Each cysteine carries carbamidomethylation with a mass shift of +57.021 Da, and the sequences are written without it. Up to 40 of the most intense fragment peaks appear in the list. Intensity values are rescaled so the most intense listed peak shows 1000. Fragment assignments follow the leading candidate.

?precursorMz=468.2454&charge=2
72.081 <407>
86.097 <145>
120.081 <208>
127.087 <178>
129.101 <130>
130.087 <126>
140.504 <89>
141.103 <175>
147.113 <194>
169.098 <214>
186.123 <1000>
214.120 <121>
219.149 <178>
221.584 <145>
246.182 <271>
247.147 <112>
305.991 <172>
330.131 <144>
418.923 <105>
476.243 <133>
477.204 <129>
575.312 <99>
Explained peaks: 147.11 (y1 +K), 246.18 (y2 +V), 476.24 (y4 +DD), 575.31 (y5 +V), 214.12 (b2 +NV), 129.10 (y1-H2O), 130.09 (y1-NH3), 186.12 (a2), 219.15 (int. VF-CO), 247.15 (int. VF), 330.13 (int. VDD), 72.08 (imm(V)), 120.08 (imm(F))
Interpretation: NVFVDDVK (99%)
Modified residues: none
Monoisotopic mass: 934.4760 Da
Cleavages seen: 5 of 7
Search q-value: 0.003
From protein: Oligopeptide-binding protein AliB (aliB, P0A4G0)
Position in protein: 241-248
Species: Streptococcus pneumoniae
Stretches of unproven order: N1-V2

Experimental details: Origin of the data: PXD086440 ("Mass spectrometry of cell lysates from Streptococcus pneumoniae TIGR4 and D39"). The study covers Streptococcus pneumoniae TIGR4 and Streptococcus pneumoniae D39. Protein digestion was performed with trypsin. The mass spectrometer was Q Exactive HF.